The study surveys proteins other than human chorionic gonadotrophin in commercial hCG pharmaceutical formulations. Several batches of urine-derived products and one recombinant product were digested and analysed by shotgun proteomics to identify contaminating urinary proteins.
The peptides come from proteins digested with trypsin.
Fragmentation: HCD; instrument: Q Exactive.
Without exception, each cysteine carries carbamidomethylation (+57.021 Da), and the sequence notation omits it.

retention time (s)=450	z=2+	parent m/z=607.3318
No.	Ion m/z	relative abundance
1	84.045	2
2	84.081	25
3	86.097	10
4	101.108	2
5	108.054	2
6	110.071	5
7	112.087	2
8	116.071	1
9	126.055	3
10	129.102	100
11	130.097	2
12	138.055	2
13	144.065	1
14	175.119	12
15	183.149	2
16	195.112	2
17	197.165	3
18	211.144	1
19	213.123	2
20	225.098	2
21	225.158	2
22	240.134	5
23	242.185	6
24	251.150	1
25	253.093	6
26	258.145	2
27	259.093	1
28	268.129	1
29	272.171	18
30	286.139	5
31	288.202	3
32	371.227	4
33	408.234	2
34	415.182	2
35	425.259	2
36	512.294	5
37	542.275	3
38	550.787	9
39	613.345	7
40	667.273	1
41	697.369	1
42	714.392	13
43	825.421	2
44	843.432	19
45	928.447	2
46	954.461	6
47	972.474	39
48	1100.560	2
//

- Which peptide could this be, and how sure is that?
  IKEETTSHLR
Reliability: firm, 99%

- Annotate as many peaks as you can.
  84.045 immonium E-H2O, 84.081 immonium K-NH3, 86.097 immonium L/I, 101.108 immonium K, 110.071 immonium H, 112.087 immonium R-NH3, 175.119 y1, 225.098 int. SH, 225.158 b2-NH3, 240.134 int. KE-H2O, 242.185 b2, 251.150 int. HL, 258.145 int. KE, 259.093 int. EE, 288.202 y2, 371.227 b3, 408.234 y3-NH3, 425.259 y3, 512.294 y4, 542.275 y9-NH3++, 550.787 y9++, 613.345 y5, 697.369 y6-NH3, 714.392 y6, 825.421 y7-H2O, 843.432 y7, 954.461 y8-H2O, 972.474 y8, 1100.560 y9

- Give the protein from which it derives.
  Isoform LMW of Kininogen-1 (KNG1, P01042-2), residues 396 to 405; it is shared, with other genes numbering 1.

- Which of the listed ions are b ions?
  b2 and b3.